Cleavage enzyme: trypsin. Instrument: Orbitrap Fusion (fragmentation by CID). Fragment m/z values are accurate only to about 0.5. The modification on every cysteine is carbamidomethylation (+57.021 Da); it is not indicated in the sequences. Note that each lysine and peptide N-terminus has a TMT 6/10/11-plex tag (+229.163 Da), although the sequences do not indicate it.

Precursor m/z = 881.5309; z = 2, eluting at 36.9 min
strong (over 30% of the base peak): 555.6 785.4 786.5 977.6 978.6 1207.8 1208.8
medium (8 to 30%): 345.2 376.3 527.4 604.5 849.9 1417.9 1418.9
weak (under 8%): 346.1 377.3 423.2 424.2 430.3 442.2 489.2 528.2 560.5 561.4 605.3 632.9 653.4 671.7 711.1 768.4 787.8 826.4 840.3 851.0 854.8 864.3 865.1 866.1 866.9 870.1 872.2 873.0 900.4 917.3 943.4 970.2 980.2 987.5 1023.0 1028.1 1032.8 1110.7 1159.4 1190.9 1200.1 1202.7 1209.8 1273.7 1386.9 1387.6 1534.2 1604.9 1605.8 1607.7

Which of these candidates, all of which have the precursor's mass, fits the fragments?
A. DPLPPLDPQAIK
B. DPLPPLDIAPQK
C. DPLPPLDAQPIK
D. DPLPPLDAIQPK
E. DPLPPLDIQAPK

A fits best. Number of matched b and y ions: 16 for A, 12 for B, 14 for C, 12 for D and 12 for E.

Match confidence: 0.99
Identified fragments: 376.3 is y1; 560.5 is y3; 785.4 is y5; 900.4 is y6; 1110.7 is y8; 1207.8 is y9; 604.5 is y9++; 1417.9 is y11; 345.2 is b1; 442.2 is b2; 977.6 is b7; 1202.7 is b9; 1273.7 is b10; 1386.9 is b11; 527.4 is a3; 555.6 is y8++ or b3; 377.3 is y1 13C; 786.5 is y5 13C